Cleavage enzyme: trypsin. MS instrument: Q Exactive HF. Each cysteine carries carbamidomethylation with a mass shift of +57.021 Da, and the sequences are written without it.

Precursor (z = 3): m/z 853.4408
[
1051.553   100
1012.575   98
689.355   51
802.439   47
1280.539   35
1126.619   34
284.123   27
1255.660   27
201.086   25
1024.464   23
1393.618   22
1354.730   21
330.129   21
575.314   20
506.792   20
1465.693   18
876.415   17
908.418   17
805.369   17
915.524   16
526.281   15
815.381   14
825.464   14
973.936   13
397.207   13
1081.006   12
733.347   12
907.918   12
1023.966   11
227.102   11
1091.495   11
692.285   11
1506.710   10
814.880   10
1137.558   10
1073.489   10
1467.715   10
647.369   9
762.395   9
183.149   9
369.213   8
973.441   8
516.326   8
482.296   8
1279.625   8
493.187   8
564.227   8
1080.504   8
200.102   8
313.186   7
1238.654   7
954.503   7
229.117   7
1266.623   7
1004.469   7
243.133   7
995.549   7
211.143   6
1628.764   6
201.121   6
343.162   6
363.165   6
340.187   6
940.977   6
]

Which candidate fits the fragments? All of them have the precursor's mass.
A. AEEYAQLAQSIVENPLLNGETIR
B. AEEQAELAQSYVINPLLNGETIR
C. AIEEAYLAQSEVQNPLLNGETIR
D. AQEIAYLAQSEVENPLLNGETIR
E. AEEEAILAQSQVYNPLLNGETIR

Candidate A, AEEYAQLAQSIVENPLLNGETIR.

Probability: 99%
Assigned peaks:
| m/z | ion |
|---|---|
| 183.15 | internal PL-CO |
| 200.10 | internal AQ |
| 201.09 | b2+ |
| 201.12 | internal SI |
| 211.14 | internal PL |
| 229.12 | internal VE |
| 313.19 | internal AQL |
| 330.13 | b3+ |
| 343.16 | internal VEN |
| 363.17 | internal YAQ |
| 493.19 | b4+ |
| 506.79 | y9++ |
| 564.23 | b5+ |
| 575.31 | y5+ |
| 689.36 | y6+ |
| 692.29 | b6+ |
| 802.44 | y7+ |
| 805.37 | b7+ |
| 876.42 | b8+ |
| 915.52 | y8+ |
| 995.55 | y9-NH3+ |
| 1004.47 | b9+ |
| 1012.58 | y9+ |
| 1073.49 | b10-H2O+ |
| 1091.50 | b10+ |
| 1126.62 | y10+ |
| 1255.66 | y11+ |
| 1354.73 | y12+ |